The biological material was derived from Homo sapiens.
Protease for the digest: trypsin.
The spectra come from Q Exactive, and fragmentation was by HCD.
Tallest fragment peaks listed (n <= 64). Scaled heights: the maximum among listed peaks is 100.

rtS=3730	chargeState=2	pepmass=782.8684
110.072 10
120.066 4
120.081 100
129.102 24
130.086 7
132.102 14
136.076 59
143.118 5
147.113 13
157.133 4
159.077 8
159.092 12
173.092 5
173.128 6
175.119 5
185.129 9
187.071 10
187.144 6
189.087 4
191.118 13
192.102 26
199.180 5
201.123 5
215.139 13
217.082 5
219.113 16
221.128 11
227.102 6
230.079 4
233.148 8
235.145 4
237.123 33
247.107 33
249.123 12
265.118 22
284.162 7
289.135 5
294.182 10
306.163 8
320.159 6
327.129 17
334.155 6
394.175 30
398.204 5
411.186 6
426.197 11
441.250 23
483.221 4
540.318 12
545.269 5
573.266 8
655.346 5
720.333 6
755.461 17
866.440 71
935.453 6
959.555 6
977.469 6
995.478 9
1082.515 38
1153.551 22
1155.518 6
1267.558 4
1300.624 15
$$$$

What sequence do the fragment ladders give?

Precursor at m/z 782.8684 and 2+, hence neutral mass 1563.722 Da.

Series: y; read from: C-terminus; start: water plus a proton (19.018):
y1 147.113: +128.095 = K
y2 294.182: +147.069 = F
y3 441.250: +147.068 = F
y4 540.318: +99.068 = V
y5 655.346: +115.028 = D
y7 866.440: +211.094 = a gap, perhaps N + P
y8 995.478: +129.038 = E
y9 1082.515: +87.037 = S
y10 1153.551: +71.036 = A
y11 1300.624: +147.073 = F
What is left from the last y ion to MH+: 264.11 = a gap, perhaps T + Y

b ladder (N-terminus first), start = proton (1.007):
b2 265.118: +264.111 = a gap, perhaps T + Y
b4 483.221: +218.103 = a gap, perhaps A + F

Partial sequence: <264.111>FASE<211.094>DVFFK.

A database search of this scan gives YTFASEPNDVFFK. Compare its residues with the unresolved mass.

Gap 264.111 -> YT (264.111)
Gap 211.094 -> PN (211.096)
Calculated mass 1563.725 Da; observed 1563.722 Da.

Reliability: 0.99
Peak labels: 120.081 is imm(F) | 129.102 is y1-H2O | 130.086 is y1-NH3 | 136.076 is imm(Y) | 147.113 is y1 | 159.077 is internal AS | 189.087 is internal SE-CO | 191.118 is internal FA-CO | 217.082 is internal SE | 219.113 is internal FA | 221.128 is internal TF-CO | 227.102 is internal EP | 230.079 is internal ND | 237.123 is a2 | 247.107 is b2-H2O | 249.123 is internal TF | 265.118 is b2 | 294.182 is y2 | 320.159 is internal TFA | 327.129 is internal PND | 394.175 is b3-H2O | 426.197 is internal PNDV | 441.250 is y3 | 483.221 is b4 | 540.318 is y4 | 573.266 is internal PNDVF | 655.346 is y5 | 720.333 is internal PNDVFF | 866.440 is y7 | 977.469 is y8-H2O | 995.478 is y8 | 1082.515 is y9 | 1153.551 is y10 | 1300.624 is y11